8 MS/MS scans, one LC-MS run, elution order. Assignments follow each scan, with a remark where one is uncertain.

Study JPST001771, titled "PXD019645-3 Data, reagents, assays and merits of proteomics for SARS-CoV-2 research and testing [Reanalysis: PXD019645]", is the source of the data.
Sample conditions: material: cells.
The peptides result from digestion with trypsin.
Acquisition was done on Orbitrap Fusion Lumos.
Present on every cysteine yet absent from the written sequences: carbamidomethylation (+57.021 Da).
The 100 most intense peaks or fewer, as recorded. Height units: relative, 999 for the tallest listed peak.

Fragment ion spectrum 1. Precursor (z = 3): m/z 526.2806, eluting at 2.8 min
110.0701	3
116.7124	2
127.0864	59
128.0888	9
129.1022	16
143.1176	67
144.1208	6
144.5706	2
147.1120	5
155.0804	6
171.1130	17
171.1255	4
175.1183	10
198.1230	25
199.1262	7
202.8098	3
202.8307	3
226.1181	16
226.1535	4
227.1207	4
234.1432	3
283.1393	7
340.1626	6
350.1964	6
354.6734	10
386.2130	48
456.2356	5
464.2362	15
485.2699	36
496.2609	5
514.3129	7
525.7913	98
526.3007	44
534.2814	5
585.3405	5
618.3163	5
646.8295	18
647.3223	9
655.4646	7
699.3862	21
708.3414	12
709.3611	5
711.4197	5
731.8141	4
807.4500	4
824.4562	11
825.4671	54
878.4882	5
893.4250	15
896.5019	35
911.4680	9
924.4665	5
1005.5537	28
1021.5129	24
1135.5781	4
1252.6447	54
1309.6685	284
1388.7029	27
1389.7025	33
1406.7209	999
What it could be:
#1 AVPGGQRPDNAKPNR - 90%
Chemical formula: C65H109N25O21
Peak assignments:
- internal-PG-CO, 127.0864
- internal-PG-CO 13C, 128.0888
- a2, 143.1176
- a2 13C, 144.1208
- internal-PG, 155.0804
- b2, 171.1130
- y1, 175.1183
- internal-KP, 226.1535
- internal-PGGQ, 340.1626
- y6++, 350.1964
- y3, 386.2130
- y8++, 456.2356
- internal-PGGQR, 496.2609
- y4, 514.3129
- y9++, 534.2814
- y5, 585.3405
- y11-NH3++, 618.3163
- y12-NH3++, 646.8295
- y6, 699.3862
- y8, 911.4680
- y11, 1252.6447
- y12, 1309.6685
- y13-H2O, 1388.7029
- y13-NH3, 1389.7025
- y13, 1406.7209

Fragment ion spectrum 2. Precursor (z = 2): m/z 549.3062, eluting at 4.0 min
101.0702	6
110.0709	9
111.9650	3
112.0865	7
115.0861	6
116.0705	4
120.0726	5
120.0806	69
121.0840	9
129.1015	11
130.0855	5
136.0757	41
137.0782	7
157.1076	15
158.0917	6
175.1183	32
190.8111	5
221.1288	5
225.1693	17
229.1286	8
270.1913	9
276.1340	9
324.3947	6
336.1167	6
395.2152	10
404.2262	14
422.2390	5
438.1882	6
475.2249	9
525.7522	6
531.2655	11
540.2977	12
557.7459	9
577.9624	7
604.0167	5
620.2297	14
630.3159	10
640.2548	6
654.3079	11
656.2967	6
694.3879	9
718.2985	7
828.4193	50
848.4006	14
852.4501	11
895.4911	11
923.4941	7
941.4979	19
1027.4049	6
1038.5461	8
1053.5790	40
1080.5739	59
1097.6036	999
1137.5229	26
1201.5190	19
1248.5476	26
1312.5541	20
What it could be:
#1 RLPTPESAAR - 90%
Chemical formula: C46H80N16O15
Peak assignments:
- R-NH3 immonium, 112.0865
- y1-H2O, 157.1076
- y1-NH3, 158.0917
- y1, 175.1183
- y2-NH3, 229.1286
- b2, 270.1913
- y4, 404.2262
- precursor-H2O++, 540.2977
- y6, 630.3159
- b6, 694.3879
- y8, 828.4193
- b8, 852.4501
- a9, 895.4911
- b9, 923.4941
- y9, 941.4979
- precursor, 1097.6036

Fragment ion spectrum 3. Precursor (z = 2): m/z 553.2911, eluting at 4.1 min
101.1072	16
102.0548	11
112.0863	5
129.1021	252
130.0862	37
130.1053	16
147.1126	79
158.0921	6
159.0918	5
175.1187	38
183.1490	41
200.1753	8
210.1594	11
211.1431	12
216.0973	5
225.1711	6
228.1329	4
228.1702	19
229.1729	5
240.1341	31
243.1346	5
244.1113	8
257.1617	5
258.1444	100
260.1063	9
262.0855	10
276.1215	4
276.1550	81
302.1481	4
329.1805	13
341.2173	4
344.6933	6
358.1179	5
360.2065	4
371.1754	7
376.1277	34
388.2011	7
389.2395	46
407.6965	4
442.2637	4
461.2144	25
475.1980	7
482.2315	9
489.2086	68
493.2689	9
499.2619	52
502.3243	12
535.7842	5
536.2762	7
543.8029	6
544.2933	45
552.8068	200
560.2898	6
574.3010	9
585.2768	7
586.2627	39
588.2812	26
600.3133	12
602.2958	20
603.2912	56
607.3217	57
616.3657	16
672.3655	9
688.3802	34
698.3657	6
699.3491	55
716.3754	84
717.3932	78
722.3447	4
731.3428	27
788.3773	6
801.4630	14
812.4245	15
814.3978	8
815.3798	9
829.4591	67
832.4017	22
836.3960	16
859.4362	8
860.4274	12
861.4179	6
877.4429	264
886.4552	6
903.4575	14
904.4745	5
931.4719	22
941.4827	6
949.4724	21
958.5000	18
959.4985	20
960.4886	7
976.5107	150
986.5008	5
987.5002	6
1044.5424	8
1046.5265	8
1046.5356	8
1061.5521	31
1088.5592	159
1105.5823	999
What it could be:
#1 TVCQIPLM[+15.9949]K - 90%
Chemical formula: C47H84N12O14S2
Peak assignments:
- K immonium, 101.1072
- y1-H2O, 129.1021
- y1-NH3, 130.0862
- y1-H2O 13C, 130.1053
- y1, 147.1126
- a4, 461.2144
- b4, 489.2086
- a5, 574.3010
- b5, 602.2958
- b6, 699.3491
- b7, 812.4245
- y8-NH3, 987.5002
Likely also present: KVCTNIIEK, charge 2, m/z 552.81; its peaks: b2 228.1702, y2 276.1550, b3 388.2011, y3 389.2395, y4 502.3243, b5 603.2912, y5 616.3657, b6 716.3754, b7 829.4591, y7 877.4429, b8 958.5000, y8 976.5107

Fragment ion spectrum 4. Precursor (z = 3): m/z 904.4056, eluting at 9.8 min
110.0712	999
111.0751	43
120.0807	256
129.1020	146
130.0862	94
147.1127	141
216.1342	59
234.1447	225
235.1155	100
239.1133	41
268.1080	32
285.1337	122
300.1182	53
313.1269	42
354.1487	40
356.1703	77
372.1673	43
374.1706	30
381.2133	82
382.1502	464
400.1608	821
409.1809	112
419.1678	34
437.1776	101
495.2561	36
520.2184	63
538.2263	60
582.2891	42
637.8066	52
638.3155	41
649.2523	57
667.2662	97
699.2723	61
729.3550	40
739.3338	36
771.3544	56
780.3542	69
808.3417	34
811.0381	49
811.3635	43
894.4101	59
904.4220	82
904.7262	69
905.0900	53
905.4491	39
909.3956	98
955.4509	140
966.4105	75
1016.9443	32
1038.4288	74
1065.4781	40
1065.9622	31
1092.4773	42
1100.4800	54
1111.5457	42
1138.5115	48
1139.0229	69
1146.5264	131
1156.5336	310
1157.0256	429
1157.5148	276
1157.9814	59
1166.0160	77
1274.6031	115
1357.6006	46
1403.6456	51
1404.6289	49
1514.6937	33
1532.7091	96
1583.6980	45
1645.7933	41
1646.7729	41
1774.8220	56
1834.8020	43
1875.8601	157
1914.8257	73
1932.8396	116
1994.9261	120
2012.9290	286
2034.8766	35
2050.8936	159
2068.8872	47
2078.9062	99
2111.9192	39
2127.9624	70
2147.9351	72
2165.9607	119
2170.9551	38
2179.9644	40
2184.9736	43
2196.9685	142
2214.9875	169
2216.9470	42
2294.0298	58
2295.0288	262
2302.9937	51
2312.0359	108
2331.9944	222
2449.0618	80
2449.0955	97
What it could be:
#1 DFHPSDHTELEEYRPEFSNFSK - 99%
Chemical formula: C121H167N31O41
Peak assignments:
- H immonium, 110.0712
- H immonium 13C, 111.0751
- F immonium, 120.0807
- y1-H2O, 129.1020
- y1-NH3, 130.0862
- y1, 147.1127
- y2-H2O, 216.1342
- y2, 234.1447
- internal-HT, 239.1133
- internal-FH, 285.1337
- internal-PSD, 300.1182
- y6-H2O++, 356.1703
- a3, 372.1673
- internal-PEF, 374.1706
- y3, 381.2133
- b3-H2O, 382.1502
- b3, 400.1608
- internal-HPSD, 437.1776
- y4, 495.2561
- internal-PSDHT, 538.2263
- y5, 582.2891
- y10++, 637.8066
- internal-PSDHTE, 667.2662
- b6, 699.2723
- y6, 729.3550
- y19+++, 771.3544
- y8, 955.4509
- b18-NH3++, 1100.4800
- y9, 1111.5457
- y19++, 1156.5336
- y19++ 13C, 1157.0256
- y10, 1274.6031
- y11, 1403.6456
- y12-H2O, 1514.6937
- y12, 1532.7091
- y13, 1645.7933
- y14, 1774.8220
- y15, 1875.8601
- y16-H2O, 1994.9261
- y16, 2012.9290
- b17-H2O, 2111.9192
- y17, 2127.9624
- y18-H2O, 2196.9685
- y18, 2214.9875
- b18, 2216.9470
- y19-H2O, 2294.0298
- y19-NH3, 2295.0288
- y19, 2312.0359
- y20, 2449.0955

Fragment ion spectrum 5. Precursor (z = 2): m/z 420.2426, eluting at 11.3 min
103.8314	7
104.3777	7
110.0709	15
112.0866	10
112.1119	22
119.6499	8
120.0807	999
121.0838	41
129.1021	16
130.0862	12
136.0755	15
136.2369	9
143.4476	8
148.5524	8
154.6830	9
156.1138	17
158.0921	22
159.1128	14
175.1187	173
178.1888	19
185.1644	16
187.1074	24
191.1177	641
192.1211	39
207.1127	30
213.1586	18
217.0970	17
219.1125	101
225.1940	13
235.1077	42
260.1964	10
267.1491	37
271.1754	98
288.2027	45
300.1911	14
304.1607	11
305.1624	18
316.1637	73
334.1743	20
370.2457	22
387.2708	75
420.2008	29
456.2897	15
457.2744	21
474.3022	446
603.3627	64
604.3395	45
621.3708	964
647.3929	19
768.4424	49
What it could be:
#1 AFFSVLR - 99%
Chemical formula: C41H62N10O9
Peak assignments:
- R-NH3 immonium, 112.0866
- F immonium, 120.0807
- F immonium 13C, 121.0838
- y1-NH3, 158.0921
- internal-SV-CO, 159.1128
- y1, 175.1187
- internal-VL-CO, 185.1644
- internal-SV, 187.1074
- a2, 191.1177
- a2 13C, 192.1211
- internal-FS-CO, 207.1127
- internal-VL, 213.1586
- internal-FS-H2O, 217.0970
- b2, 219.1125
- internal-FS, 235.1077
- y2-NH3, 271.1754
- y2, 288.2027
- internal-SVL, 300.1911
- internal-FSV-H2O, 316.1637
- internal-FSV, 334.1743
- y3-NH3, 370.2457
- y3, 387.2708
- y4-H2O, 456.2897
- y4-NH3, 457.2744
- y4, 474.3022
- y5-H2O, 603.3627
- y5-NH3, 604.3395
- y5, 621.3708
- y6, 768.4424

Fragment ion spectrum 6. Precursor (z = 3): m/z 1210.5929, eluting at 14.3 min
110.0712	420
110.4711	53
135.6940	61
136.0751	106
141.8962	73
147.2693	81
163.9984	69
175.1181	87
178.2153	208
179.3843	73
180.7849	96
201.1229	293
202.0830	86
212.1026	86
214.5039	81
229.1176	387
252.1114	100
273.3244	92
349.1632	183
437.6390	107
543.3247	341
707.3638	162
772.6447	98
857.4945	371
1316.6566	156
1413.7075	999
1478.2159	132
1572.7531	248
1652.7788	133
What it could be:
#1 DLVPNHLSYYLYNHVAMWPEQSDKWPTAVR - 60%
Peak assignments:
- H immonium, 110.0712
- Y immonium, 136.0751
- y1, 175.1181
- a2, 201.1229
- internal-PN, 212.1026
- b2, 229.1176
- internal-PNH, 349.1632
- y5, 543.3247
- y12++, 707.3638
- y7, 857.4945
- y11, 1316.6566
- y12, 1413.7075

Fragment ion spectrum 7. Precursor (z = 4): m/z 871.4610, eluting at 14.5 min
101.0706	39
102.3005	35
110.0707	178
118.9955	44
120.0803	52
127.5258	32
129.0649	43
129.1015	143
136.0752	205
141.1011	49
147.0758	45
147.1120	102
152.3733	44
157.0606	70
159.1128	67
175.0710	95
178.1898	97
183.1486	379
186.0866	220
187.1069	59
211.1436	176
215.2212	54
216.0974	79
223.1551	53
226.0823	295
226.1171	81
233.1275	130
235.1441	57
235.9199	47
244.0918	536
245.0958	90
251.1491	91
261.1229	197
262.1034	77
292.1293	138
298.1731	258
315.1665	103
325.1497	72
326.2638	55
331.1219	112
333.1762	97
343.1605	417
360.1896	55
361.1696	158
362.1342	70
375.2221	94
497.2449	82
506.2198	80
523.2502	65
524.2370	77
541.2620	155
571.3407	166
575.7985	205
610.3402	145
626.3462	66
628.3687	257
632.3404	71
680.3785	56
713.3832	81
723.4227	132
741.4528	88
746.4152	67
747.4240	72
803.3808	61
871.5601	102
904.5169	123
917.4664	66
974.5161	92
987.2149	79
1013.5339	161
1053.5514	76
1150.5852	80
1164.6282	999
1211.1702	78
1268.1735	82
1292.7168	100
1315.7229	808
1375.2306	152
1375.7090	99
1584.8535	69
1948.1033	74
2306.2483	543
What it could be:
#1 SSSVYPLSQDLPYVHIIYQKPYYLGPVVEK - 90%
Chemical formula: C166H248N36O46
Peak assignments:
- Q immonium, 101.0706
- H immonium, 110.0707
- y1-H2O, 129.1015
- Y immonium, 136.0752
- a2, 147.0758
- y1, 147.1120
- b2-H2O, 157.0606
- internal-SV-CO, 159.1128
- b2, 175.0710
- internal-PL-CO, 183.1486
- internal-SV, 187.1069
- internal-PL, 211.1436
- internal-SQ, 216.0974
- internal-HI-CO, 223.1551
- internal-YP-CO, 233.1275
- b3-H2O, 244.0918
- b3-H2O 13C, 245.0958
- internal-HI, 251.1491
- internal-YP, 261.1229
- b3, 262.1034
- internal-YQ, 292.1293
- internal-PLS, 298.1731
- internal-SQD, 331.1219
- a4, 333.1762
- b4-H2O, 343.1605
- internal-VYP, 360.1896
- b4, 361.1696
- y3, 375.2221
- b5-H2O, 506.2198
- b5, 524.2370
- internal-PLSQD, 541.2620
- y5, 571.3407
- y6, 628.3687
- internal-PYVHII, 723.4227
- y7, 741.4528
- b8-H2O, 803.3808
- y8, 904.5169
- y25+++, 987.2149
- y10, 1164.6282
- y11, 1292.7168
- y23++, 1375.2306
- y19, 2306.2483

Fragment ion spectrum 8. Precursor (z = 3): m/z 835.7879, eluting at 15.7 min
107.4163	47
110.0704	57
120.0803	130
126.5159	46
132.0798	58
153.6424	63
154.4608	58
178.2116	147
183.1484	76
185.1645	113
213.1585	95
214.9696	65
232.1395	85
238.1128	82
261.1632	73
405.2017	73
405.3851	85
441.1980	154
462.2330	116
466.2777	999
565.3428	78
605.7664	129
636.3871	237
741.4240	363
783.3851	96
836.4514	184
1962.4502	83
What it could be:
#1 LVACAQNGLEVSLSSLNLAVPPPR - 60%
Peak assignments:
- a2, 185.1645
- b2, 213.1585
- y4, 466.2777
- y5, 565.3428
- y6, 636.3871